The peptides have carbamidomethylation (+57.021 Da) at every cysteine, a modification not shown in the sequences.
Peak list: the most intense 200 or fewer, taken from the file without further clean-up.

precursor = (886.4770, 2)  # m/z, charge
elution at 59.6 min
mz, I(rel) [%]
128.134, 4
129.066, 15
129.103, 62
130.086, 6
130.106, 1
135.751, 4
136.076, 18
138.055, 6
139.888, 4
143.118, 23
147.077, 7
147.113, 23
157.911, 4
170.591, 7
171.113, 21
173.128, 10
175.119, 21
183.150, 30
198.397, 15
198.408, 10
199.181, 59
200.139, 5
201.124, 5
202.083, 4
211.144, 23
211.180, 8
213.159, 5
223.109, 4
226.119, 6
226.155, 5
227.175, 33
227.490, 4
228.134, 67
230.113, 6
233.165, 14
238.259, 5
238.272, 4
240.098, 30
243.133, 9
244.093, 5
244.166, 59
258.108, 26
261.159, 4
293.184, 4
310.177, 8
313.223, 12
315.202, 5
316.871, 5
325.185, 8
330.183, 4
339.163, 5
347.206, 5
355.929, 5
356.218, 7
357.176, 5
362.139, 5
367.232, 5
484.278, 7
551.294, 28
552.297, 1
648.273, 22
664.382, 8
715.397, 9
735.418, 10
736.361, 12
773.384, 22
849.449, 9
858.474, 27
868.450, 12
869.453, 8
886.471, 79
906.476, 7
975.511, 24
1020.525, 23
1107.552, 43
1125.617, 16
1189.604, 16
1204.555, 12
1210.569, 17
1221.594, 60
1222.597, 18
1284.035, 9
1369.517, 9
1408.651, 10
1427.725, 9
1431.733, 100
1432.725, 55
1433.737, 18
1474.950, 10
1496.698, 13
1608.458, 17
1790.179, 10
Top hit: LIEQVDVM(ox)LTQEIPK - 0.99
Chemical formula: C78H134N18O26S | Monoisotopic mass: 1770.9437 Da | Intensity explained: 23% | Backbone bonds with an ion: 8 of 14 | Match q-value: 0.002 | From protein: Eh domain containing/past-1-related (A0A3Q0KCZ7) | Residues: 372-386 | Species: Schistosoma mansoni | Precursor neutral mass: 1770.939 Da
Interpreted peaks: y1-H2O = 129.103, y2 = 244.166, a2 = 199.181, b2 = 227.175, y8 = 975.511, y1 = 147.113, y13 2+ = 773.384, y10-CH4SO = 1125.617, y10 = 1189.604, y6 = 715.397, b4 = 484.278, b3 = 356.218, y1-NH3 = 130.086, y2-H2O = 226.155, y1-H2O 13C = 130.106

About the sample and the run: The sample was prepared from Schistosoma mansoni. Proteolytic enzyme: trypsin.